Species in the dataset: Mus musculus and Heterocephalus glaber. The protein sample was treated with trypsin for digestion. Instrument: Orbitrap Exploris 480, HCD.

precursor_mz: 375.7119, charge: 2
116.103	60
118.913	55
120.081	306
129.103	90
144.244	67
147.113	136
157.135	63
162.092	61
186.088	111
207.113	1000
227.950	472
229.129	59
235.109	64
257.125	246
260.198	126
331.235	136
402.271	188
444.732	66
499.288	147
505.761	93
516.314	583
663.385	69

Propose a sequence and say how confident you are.
  SFNAALK (confident)

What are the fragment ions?
147.11 y1, 260.20 y2, 331.24 y3, 402.27 y4, 516.31 y5, 663.39 y6, 235.11 b2, 129.10 y1-H2O, 499.29 y5-NH3, 207.11 a2, 186.09 int. NA, 257.13 int. NAA, 120.08 Imm-F